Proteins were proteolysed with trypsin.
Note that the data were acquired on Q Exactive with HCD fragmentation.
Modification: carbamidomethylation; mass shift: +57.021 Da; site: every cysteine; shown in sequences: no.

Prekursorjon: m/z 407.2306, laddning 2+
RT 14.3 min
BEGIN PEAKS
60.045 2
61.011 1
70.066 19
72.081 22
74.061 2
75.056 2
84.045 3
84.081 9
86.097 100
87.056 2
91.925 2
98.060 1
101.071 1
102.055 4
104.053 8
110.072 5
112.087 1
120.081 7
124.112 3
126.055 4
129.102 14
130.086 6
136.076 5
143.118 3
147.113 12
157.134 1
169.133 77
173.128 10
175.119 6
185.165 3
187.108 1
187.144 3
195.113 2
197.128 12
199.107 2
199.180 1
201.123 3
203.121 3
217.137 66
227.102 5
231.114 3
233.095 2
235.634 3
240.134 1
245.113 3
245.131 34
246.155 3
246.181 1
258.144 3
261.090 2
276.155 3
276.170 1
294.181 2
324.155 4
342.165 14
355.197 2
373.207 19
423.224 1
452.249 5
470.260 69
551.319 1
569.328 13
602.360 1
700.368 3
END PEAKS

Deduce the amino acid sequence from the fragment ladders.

Precursor m/z 407.2306 at 2+ works out to 812.447 Da neutral mass.

Starting from water plus a proton (19.018), the y series reads from the C-terminus:
y1 147.113: +128.095 = K
y2 276.155: +129.042 = E
y3 373.207: +97.052 = P
y4 470.260: +97.053 = P
y5 569.328: +99.068 = V
y6 700.368: +131.040 = M
MH+ - last y ion: 113.09 = L/I

The spectrum matches LMVPPEK, whose calculated mass is 812.447 Da. The mass differences alone cannot distinguish L from I.

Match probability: 0.99
Ions assigned: 147.11 -> y1, 276.16 -> y2, 373.21 -> y3, 470.26 -> y4, 235.63 -> y4^2, 569.33 -> y5, 700.37 -> y6, 245.13 -> b2, 129.10 -> y1-H2O, 130.09 -> y1-NH3, 258.14 -> y2-H2O, 355.20 -> y3-H2O, 452.25 -> y4-H2O, 551.32 -> y5-H2O, 217.14 -> a2, 169.13 -> int. VP-CO, 195.11 -> int. PP, 197.13 -> int. VP, 199.11 -> int. PE-CO, 203.12 -> int. MV-CO, 227.10 -> int. PE, 231.11 -> int. MV, 294.18 -> int. VPP, 324.16 -> int. PPE, 423.22 -> int. VPPE, 70.07 -> imm(P), 72.08 -> imm(V), 84.05 -> imm(E-H2O), 84.08 -> imm(K-NH3), 86.10 -> imm(L/I), 102.06 -> imm(E), 104.05 -> imm(M)